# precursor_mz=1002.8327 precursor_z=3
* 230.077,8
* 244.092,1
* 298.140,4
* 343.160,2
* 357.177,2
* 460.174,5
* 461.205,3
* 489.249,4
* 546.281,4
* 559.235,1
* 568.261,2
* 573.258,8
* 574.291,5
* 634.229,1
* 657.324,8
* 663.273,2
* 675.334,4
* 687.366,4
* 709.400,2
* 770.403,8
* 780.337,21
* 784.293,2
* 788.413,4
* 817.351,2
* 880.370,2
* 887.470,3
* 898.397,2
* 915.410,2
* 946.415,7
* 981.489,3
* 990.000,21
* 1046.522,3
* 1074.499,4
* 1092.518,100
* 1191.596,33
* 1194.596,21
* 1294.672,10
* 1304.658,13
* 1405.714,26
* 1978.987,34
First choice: DNIDTDQIIPAEYLTLVPSKPDEYEK 90%
Mods: none
Chemical formula: C134H208N30O48
Explained intensity: 73%
Bonds covered: 11 of 25
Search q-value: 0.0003
Order taken from the database: D1-N2, D4-T5, D6-I8, P10-L14, P18-K20, P21-D22, E23-K26
Fragment matches: 230.08 [b_2], 244.09 [int(DQ)], 298.14 [int(PAE)], 343.16 [b_3], 357.18 [int(DQI)], 461.21 [int(PAEY)], 559.24 [b_5], 568.26 [y_4], 634.23 [int(PDEYE)], 675.33 [int(PAEYLT)], 780.34 [y_6], 915.41 [b_8], 981.49 [y_17-NH3^2+], 990.00 [y_17^2+], 1074.50 [y_9-H2O], 1092.52 [y_9], 1191.60 [y_10], 1304.66 [y_11], 1405.71 [y_12], 1978.99 [y_17]

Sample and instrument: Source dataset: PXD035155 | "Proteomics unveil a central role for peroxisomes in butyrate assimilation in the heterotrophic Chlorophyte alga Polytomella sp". Sample from Polytomella sp. SAG 198.80. Digestion was done with trypsin. Instrument for these spectra: Q Exactive HF.